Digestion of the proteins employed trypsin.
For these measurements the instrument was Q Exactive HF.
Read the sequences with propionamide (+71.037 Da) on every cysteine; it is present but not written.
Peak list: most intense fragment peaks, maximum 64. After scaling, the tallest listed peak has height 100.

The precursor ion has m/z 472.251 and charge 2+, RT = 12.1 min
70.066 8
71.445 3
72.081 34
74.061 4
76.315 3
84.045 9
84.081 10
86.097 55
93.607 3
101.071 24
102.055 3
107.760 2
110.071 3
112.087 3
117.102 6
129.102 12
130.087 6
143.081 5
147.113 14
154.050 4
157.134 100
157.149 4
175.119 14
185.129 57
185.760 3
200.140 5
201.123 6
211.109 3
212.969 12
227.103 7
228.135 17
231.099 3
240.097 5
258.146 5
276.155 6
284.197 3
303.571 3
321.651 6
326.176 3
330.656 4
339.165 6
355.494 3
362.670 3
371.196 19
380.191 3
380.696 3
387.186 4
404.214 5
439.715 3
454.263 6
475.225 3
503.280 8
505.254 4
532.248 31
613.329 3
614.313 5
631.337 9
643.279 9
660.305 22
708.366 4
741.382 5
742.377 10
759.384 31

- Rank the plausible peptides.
  AIVQGQGDR
ID confidence: 0.99
Close rivals: none

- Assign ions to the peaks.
  72.081 is imm V; 84.045 is imm Q-NH3; 86.097 is imm L/I; 101.071 is imm Q; 112.087 is imm R-NH3; 157.134 is a2; 175.119 is y1; 185.129 is b2; 200.140 is int VQ-CO; 228.135 is int VQ; 284.197 is b3; 321.651 is y6-H2O²⁺; 330.656 is y6²⁺; 380.191 is y7²⁺; 475.225 is y4; 532.248 is y5; 643.279 is y6-NH3; 660.305 is y6

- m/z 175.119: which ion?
  m/z 175.119: y1, the last residue (R), charge 1+.